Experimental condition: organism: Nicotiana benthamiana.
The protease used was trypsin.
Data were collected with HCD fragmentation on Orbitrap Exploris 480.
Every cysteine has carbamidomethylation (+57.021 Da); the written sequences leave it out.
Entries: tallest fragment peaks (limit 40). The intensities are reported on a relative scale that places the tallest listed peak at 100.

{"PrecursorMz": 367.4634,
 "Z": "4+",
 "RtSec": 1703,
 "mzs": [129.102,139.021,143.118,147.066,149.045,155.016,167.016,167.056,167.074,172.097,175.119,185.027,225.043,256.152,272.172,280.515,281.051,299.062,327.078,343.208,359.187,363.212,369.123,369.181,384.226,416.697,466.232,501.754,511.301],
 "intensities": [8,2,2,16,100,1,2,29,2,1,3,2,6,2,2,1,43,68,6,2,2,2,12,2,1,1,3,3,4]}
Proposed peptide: EKEIEAKKPAAPR
Conf.: highly likely
Mods: none
Error: -0.5 ppm
Matched intensity: 6%
Bonds covered: 4 of 12
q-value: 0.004
Stretches of unproven order: E1-K8, P9-A10
Fragment ions:
| m/z | ion |
|---|---|
| 175.119 | y(1) |
| 272.172 | y(2) |
| 343.208 | y(3) |
| 511.301 | y(5) |
| 256.152 | y(5)^2+ |
| 369.181 | b(3)-H2O |
| 359.187 | a(3) |
| 363.212 | p-NH3^4+ |